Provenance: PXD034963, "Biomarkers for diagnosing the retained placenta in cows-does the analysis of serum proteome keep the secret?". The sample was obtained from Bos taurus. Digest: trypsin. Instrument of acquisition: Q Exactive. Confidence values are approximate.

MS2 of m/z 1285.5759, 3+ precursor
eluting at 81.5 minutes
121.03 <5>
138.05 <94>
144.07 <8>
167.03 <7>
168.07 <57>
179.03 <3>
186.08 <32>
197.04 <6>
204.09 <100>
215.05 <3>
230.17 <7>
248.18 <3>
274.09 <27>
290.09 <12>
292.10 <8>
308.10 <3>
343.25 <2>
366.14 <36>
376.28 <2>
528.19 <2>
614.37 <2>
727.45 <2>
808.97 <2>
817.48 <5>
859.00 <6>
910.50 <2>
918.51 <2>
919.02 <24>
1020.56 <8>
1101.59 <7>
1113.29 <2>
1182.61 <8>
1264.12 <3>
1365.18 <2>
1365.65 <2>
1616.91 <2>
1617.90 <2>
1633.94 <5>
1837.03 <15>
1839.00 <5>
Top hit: (tmt)-LAEALTTSQN(HexNAc4Hex5NeuAc1NeuGc1)K(tmt) [90%]
Modified residues: a TMT 6/10/11-plex tag on the N-terminus, an N-glycan of composition HexNAc4Hex5NeuAc1NeuGc1 on N10 and a TMT 6/10/11-plex tag on K11
Formula: C149[13C]8H262N22[15N]2O85
Calculated mass: 3853.7126 Da
Intensity explained: 89%
Bond coverage: 4 of 10
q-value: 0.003
Precursor neutral mass: 3853.706 Da
Labelled peaks: HexNAc 204.09, HexNAc fragment 138.05, HexNAc-2H2O 168.07, HexHexNAc 366.14, HexNAc-H2O 186.08, NeuAc-H2O 274.09, Y1 2+ 919.02, Y1 1837.03, NeuGc-H2O 290.09, NeuAc 292.10, Y2 2+ 1020.56, HexNAc fragment 144.07, Y4 2+ 1182.61, whole tag 230.17, Y3 2+ 1101.59, Y0 2+ 817.48, Y0 1633.94, NeuGc 308.10, b5 727.45, b4 614.37, b1 343.25, Hex2HexNAc 528.19, y1 376.28